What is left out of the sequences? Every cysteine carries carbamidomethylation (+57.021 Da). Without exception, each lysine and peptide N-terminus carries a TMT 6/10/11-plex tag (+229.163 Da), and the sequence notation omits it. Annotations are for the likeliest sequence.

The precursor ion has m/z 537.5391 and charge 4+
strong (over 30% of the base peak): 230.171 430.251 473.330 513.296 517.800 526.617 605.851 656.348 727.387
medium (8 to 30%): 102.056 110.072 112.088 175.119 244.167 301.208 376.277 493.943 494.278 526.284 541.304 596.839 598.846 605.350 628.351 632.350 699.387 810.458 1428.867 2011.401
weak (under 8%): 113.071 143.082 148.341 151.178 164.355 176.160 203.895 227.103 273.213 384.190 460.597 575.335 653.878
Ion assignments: y1 = 376.277 | y2 = 473.330 | b1 = 301.208 | b2 = 430.251 | b4 = 656.348 | b5 = 727.387 | y8-H3PO4 2+ = 605.350 | y12-H3PO4 2+ = 810.458 | a1 = 273.213 | a4 = 628.351 | a5 = 699.387 | int. EP = 227.103 | immonium E = 102.056 | immonium R-NH3 = 112.088 | tag ion = 230.171 | y8-H3PO4 2+ iso1 = 605.851
Proposed sequence: AEPEAIPERRES(ph)PK - confident
Modifications: phosphorylation on S12
Chemical formula: C84[13C]8H154N23[15N]2O31P
Calculated mass: 2146.1189 Da
Error: +3.9 ppm
Matched intensity: 58%
Bonds covered: 6 of 13
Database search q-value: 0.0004
Species: Mus musculus
Measured neutral mass: 2146.127 Da

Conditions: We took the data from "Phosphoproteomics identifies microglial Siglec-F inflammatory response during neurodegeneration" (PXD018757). The sample was prepared from Mus musculus. Sample details: method: TMT labelled, phosphopeptide enrichment, LC-MS/MS. Proteolytic enzyme: trypsin. These are HCD spectra.